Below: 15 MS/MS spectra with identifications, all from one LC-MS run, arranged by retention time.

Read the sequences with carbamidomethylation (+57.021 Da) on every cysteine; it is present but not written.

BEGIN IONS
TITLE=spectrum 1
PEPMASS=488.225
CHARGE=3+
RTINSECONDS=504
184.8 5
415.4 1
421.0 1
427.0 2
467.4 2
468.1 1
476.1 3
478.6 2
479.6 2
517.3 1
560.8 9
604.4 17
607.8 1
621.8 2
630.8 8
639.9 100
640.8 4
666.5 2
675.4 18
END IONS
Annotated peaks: 427.0 y12^3, 560.8 y10^2, 604.4 y11^2, 630.8 y12-18^2, 639.9 y12^2, 675.4 y13^2
Ranking:
- LAASSSM(+15.99)AAEDHTR, 90%
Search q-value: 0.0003; Measured neutral mass: 1461.653 Da

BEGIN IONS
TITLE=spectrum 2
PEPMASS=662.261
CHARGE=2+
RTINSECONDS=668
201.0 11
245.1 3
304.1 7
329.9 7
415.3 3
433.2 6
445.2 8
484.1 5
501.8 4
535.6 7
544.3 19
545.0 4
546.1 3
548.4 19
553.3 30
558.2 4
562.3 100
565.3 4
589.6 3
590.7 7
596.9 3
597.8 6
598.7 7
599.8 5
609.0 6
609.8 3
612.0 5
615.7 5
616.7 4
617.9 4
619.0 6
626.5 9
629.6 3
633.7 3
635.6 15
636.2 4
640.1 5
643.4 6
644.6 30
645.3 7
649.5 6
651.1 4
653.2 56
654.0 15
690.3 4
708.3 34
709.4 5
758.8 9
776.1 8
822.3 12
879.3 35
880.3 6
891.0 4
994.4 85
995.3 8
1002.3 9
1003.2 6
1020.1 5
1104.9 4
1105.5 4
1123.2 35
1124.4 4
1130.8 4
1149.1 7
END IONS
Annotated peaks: 201.0 b2, 304.1 y2, 433.2 y3, 445.2 b4, 484.1 b5-18, 548.4 y4, 553.3 y9-18^2, 562.3 y9^2, 653.2 precursor-18^2, 690.3 y5-18, 708.3 y5, 709.4 y5+i, 776.1 b7, 822.3 y6, 879.3 y7, 880.3 y7+i, 994.4 y8, 995.3 y8+i, 1002.3 b9-18, 1105.5 y9-18, 1123.2 y9, 1124.4 y9+i
Ranking:
- SLEDGNCDEER, 99%
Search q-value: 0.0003; Measured neutral mass: 1322.507 Da

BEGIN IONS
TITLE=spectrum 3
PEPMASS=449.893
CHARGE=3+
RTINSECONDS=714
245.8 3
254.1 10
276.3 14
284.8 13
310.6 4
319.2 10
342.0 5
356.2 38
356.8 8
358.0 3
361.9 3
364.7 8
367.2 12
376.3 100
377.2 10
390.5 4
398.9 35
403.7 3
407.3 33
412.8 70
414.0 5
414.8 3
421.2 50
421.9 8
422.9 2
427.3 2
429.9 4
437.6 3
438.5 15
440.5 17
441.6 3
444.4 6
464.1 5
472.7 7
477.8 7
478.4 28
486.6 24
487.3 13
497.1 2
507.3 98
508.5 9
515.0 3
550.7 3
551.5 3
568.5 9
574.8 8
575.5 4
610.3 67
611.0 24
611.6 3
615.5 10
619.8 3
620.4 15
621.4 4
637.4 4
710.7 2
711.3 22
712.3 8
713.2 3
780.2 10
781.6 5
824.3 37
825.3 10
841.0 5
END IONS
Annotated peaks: 254.1 y5^2, 284.8 b5^2, 319.2 y3, 364.7 b6^2, 376.3 y4, 377.2 y4+i, 407.3 y11^3, 421.2 b7^2, 507.3 y5, 508.5 y5+i, 568.5 b5, 574.8 y10^2, 610.3 y11^2, 620.4 y6, 621.4 y6+i, 711.3 b6-17, 712.3 b6-17+i
Ranking:
- KARPDCIMGSGR, 99%
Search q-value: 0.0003; Measured neutral mass: 1346.657 Da

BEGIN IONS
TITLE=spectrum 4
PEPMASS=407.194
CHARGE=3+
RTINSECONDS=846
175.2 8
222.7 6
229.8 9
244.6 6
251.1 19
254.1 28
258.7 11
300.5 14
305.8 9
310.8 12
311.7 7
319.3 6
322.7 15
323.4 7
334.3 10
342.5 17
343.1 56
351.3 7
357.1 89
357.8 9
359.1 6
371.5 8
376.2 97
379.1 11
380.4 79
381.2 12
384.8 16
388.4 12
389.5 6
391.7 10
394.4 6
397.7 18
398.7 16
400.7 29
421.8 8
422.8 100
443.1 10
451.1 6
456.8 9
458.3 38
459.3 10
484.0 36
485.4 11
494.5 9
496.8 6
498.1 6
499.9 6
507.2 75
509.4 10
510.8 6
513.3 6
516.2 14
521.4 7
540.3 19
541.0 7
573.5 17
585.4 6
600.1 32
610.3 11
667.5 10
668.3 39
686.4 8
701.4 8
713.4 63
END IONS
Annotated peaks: 175.2 y1, 254.1 y5^2, 300.5 b5^2, 310.8 y6^2, 319.3 y3, 357.1 b6^2, 359.1 y4-17, 376.2 y4, 422.8 b7^2, 451.1 b8^2, 496.8 y9^2, 507.2 y5, 600.1 b5, 713.4 b6
Ranking:
- ARPDCIMGSGR, 99%
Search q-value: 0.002; Measured neutral mass: 1218.560 Da

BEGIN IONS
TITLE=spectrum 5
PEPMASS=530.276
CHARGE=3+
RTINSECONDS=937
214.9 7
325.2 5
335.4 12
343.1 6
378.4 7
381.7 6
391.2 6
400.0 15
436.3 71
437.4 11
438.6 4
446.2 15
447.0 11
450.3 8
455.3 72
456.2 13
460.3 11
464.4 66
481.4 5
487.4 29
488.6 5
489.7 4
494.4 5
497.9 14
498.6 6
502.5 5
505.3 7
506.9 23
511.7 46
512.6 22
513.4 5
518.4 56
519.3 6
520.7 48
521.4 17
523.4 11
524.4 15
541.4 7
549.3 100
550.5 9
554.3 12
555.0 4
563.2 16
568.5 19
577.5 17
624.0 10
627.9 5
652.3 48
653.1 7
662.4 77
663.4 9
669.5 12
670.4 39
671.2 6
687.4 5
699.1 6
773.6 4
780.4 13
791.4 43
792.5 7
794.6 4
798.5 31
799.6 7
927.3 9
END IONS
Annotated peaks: 325.2 b3-18, 343.1 b3, 400.0 b7^2, 436.3 y3, 437.4 y3+i, 455.3 b8-18^2, 460.3 y7^2, 464.4 b8^2, 487.4 y12^3, 520.7 b9^2, 523.4 b5-18, 524.4 precursor-18^3, 541.4 b5, 549.3 y4, 568.5 b10-18^2, 577.5 b10^2, 624.0 y10^2, 627.9 b11^2, 652.3 b6-18, 662.4 y5, 663.4 y5+i, 670.4 b6, 671.2 b6+i, 780.4 b7-18, 791.4 y6, 792.5 y6+i, 798.5 b7, 799.6 b7+i
Ranking:
- EGRPTEKEILTCR, 99%
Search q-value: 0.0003; Measured neutral mass: 1587.806 Da

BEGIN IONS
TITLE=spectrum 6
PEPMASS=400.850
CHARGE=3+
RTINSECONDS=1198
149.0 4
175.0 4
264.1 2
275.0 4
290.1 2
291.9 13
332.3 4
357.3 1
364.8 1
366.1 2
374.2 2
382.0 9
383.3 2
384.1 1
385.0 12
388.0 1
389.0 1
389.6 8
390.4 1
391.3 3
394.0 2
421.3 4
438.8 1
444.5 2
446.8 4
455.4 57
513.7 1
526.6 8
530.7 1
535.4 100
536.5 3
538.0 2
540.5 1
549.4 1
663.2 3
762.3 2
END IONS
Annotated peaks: 175.0 y1, 290.1 y2, 291.9 b2, 332.3 y5^2, 382.0 y6^2 or b6-18^2, 455.4 y7^2, 535.4 y8^2, 538.0 b4, 663.2 y5
Ranking:
- MCFVNKMDR, 99%
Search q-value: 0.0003; Measured neutral mass: 1199.528 Da

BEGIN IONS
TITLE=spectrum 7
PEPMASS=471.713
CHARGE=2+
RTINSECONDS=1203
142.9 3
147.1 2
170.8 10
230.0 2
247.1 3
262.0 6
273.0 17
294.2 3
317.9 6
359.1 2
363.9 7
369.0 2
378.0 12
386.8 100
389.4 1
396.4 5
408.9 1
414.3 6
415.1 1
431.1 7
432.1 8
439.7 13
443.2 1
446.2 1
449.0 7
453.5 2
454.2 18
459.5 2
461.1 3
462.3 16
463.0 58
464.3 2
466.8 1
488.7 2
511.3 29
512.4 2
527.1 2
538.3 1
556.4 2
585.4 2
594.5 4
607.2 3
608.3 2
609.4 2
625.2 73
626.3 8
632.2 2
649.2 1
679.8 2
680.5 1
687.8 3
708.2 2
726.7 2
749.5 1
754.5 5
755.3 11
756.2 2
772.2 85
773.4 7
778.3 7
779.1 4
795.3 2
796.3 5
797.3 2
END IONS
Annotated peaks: 170.8 b2, 294.2 y2, 317.9 b3, 386.8 y6^2, 414.3 b4-18, 432.1 b4, 454.2 y3, 463.0 precursor-18^2, 511.3 y4, 512.4 y4+i, 607.2 y5-18, 625.2 y5, 626.3 y5+i, 755.3 y6-17, 756.2 y6-17+i, 772.2 y6, 773.4 y6+i, 778.3 b7-18, 796.3 b7, 797.3 b7+i
Ranking:
- GLFNGCM(+15.99)K, 99%
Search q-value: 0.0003; Measured neutral mass: 941.411 Da

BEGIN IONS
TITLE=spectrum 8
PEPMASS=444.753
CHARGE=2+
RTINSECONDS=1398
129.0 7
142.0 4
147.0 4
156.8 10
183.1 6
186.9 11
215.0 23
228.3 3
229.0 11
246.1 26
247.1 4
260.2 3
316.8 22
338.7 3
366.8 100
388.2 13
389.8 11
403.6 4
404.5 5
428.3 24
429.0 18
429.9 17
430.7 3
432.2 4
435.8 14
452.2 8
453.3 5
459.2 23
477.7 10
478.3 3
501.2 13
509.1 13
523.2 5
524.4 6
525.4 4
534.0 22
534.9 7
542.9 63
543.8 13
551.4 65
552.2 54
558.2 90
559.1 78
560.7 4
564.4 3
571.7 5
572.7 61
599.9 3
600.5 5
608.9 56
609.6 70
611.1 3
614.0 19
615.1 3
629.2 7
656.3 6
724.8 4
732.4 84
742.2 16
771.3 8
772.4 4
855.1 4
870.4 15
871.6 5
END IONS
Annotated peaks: 147.0 y1, 260.2 y2, 316.8 b3, 366.8 y6^2, 388.2 y3, 435.8 precursor-18^2, 459.2 y4, 501.2 b5, 572.7 y5, 611.1 b6-18, 629.2 b6, 732.4 y6, 742.2 b7
Ranking:
- GVCLAQLK, 99%
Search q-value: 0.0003; Measured neutral mass: 887.491 Da

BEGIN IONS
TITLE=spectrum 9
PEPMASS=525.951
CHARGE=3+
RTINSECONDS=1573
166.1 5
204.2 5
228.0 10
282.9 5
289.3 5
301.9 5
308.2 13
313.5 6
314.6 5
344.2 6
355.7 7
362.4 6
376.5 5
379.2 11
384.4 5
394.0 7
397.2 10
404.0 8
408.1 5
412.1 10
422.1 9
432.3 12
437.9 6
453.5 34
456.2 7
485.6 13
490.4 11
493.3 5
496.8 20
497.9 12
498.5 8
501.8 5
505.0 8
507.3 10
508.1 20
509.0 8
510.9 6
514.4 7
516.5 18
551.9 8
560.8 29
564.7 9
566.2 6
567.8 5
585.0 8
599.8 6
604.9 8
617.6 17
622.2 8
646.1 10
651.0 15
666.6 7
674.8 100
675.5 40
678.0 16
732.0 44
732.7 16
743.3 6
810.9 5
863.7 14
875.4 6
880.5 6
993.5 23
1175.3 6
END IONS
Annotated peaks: 397.2 b7-18^2, 432.3 y7^2, 453.5 y3, 560.8 y9^2, 617.6 y10^2, 674.8 y11^2, 732.0 y12^2, 863.7 y7
Ranking:
- INDLEKPSIIYDR, 99%
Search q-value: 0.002; Measured neutral mass: 1574.831 Da

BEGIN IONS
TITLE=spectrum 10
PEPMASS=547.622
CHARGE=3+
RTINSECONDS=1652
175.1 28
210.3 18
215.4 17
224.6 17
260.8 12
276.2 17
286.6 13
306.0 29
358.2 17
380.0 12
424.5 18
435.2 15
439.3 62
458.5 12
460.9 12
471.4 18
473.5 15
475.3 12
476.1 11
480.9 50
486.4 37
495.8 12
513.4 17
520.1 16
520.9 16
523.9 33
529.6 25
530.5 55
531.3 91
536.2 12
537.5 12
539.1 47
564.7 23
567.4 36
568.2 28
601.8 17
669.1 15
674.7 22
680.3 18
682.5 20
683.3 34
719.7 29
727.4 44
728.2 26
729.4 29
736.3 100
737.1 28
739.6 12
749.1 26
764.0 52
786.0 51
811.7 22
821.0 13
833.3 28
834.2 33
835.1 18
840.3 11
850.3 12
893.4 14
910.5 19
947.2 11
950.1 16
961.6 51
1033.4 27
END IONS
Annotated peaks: 175.1 y1, 276.2 y2, 439.3 y3, 567.4 y4, 601.8 b10^2, 680.3 y5, 683.3 b11^2, 736.3 y11^2, 961.6 b8
Ranking:
- AVCKPLYELQYTR, 99%
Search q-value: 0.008; Measured neutral mass: 1639.844 Da

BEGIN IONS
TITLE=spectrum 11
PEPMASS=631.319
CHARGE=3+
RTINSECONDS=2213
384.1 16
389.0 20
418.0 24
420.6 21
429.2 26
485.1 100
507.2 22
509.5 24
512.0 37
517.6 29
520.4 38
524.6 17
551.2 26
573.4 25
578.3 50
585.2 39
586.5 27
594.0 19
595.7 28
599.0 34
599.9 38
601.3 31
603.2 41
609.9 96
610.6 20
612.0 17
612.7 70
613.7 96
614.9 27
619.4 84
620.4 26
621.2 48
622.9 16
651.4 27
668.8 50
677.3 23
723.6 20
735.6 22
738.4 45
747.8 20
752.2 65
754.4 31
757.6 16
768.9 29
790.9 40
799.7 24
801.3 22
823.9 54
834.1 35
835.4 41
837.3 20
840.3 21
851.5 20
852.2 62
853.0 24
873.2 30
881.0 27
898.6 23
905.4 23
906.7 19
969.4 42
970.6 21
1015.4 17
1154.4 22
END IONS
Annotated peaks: 420.6 b9^2, 429.2 b5, 485.1 b10^2, 578.3 b12^2, 621.2 b13^2, 651.4 y5, 668.8 b14-18^2, 738.4 y6, 790.9 b16-18^2, 799.7 b16^2, 840.3 b9, 852.2 y7, 873.2 b17^2, 905.4 y8-18, 969.4 b10, 1154.4 b12
Ranking:
- IGGNSINLAEANSLEDFK, 90%
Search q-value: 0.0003; Measured neutral mass: 1890.935 Da

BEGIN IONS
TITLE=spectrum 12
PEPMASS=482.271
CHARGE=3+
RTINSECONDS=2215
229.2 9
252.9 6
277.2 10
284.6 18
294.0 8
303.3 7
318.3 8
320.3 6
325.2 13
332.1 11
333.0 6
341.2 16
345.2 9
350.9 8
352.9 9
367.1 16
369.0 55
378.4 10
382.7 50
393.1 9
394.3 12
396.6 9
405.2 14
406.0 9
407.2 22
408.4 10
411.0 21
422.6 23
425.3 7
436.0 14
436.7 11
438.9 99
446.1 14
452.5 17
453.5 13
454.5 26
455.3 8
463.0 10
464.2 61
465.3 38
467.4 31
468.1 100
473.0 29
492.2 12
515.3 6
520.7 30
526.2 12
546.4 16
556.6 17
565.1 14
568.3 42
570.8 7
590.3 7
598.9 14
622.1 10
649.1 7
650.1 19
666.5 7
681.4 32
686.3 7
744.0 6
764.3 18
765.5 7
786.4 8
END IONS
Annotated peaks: 318.3 y3, 341.2 y6^2, 382.7 b7^2, 405.2 y4, 568.3 y5 or b5, 650.1 b12^2, 666.5 y12^2, 681.4 y6
Ranking:
- LGHLFPVLYSGNK, 99%
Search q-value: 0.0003; Measured neutral mass: 1443.791 Da

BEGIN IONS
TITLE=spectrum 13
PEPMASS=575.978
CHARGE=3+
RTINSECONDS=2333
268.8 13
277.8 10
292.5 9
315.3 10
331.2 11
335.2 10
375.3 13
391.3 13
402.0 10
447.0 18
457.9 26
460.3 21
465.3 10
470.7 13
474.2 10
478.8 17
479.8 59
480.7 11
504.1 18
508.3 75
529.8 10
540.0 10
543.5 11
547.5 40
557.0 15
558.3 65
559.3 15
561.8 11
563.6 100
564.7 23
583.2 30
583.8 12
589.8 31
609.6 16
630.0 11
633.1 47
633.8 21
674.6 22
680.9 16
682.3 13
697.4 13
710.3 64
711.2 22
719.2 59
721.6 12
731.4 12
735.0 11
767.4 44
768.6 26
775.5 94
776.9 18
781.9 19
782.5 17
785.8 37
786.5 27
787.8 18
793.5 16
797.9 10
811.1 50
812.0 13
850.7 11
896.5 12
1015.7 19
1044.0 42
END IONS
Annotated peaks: 465.3 b9^2, 508.3 y9^2, 583.2 y5, 682.3 y6, 767.4 b15-18^2
Ranking:
- VQPADAEAFDVPVIVR, 90%
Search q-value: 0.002; Measured neutral mass: 1724.912 Da

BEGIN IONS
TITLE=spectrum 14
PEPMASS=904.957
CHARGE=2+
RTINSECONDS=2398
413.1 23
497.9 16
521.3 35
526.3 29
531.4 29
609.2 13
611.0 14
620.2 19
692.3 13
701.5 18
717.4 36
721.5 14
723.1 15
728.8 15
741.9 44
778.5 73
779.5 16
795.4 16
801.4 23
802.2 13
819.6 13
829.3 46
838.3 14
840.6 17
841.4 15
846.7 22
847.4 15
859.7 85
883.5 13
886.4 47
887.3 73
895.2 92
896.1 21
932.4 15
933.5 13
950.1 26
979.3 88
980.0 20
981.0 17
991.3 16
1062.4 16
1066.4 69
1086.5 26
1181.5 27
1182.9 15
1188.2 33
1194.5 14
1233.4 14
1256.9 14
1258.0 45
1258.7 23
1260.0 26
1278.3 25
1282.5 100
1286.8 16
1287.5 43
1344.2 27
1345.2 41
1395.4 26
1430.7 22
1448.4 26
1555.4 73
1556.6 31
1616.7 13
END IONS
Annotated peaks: 531.4 y5, 701.5 y7, 723.1 b7, 859.7 y9, 932.4 b9-18, 1086.5 y11, 1233.4 y12, 1430.7 b15-18, 1616.7 b17-18
Ranking:
- GGATECFNLGTGLGLSVR, 90%
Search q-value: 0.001; Measured neutral mass: 1807.899 Da

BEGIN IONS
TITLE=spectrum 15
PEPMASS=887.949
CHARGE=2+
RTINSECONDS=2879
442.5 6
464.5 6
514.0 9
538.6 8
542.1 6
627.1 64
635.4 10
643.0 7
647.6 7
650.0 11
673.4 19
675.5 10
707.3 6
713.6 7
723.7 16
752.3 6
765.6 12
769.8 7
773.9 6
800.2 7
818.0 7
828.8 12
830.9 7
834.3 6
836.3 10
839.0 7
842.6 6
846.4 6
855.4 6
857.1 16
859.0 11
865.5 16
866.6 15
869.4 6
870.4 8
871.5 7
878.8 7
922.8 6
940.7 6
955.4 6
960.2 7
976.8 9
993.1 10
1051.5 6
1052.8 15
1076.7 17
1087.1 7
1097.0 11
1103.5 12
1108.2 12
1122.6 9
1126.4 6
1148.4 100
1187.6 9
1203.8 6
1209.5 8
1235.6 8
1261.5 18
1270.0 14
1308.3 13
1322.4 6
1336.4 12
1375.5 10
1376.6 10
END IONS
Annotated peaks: 514.0 b5, 627.1 b6, 773.9 y14^2, 878.8 precursor-18^2, 1051.5 y9, 1148.4 y10, 1209.5 a12, 1261.5 y11, 1308.3 b13
Ranking:
- DLGLDIPDGVIEAYER, 99%
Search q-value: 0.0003; Measured neutral mass: 1773.883 Da

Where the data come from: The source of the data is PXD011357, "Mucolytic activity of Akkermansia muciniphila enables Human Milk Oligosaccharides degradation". Organism of origin: Akkermansia muciniphila ATCC BAA-835. The peptides result from digestion with trypsin. These are CID spectra acquired on LTQ Orbitrap. Low-resolution MS/MS; allow 0.5 m/z on fragment masses.